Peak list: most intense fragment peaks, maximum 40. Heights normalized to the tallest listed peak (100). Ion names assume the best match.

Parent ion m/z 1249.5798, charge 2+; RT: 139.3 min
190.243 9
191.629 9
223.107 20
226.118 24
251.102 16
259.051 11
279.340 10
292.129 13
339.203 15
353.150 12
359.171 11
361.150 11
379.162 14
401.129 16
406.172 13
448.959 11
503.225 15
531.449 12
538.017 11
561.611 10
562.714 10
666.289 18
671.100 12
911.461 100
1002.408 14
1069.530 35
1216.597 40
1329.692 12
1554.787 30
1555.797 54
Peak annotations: 911.461 (y7); 1069.530 (y9 +GT); 1216.597 (y10 +F); 1329.692 (y11 +I); 1554.787 (y13 +PQ); 251.102 (b2 +SY); 379.162 (b4 +AG); 361.150 (b4-H2O); 223.107 (a2); 226.118 (int. PQ); 292.129 (int. QY); 339.203 (int. PQI); 406.172 (int. YNQ); 503.225 (int. PYNQ); 666.289 (int. PYNQY); 1555.797 (y13 13C)
Likeliest peptide: SYAGFTDSDPQIFGTPYNQYVK
How sure: fairly high, 90%
Mods: none; Precursor error: +0.5 ppm; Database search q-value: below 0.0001; From protein: POTRA domain-containing protein (CT1669, Q8KBW3); Neutral mass: 2497.145 Da; Stretches of unproven order: S1-Y2, A3-G4, F5-D9, P10-Q11, G14-T15, P16-K22

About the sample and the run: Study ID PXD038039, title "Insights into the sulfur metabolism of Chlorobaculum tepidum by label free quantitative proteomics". Species of origin: Chlorobaculum tepidum TLS. Recorded for this sample: material: whole cell lysate; time: 20 hours post incubation. Cleaved with trypsin. Fragment ions were generated by HCD.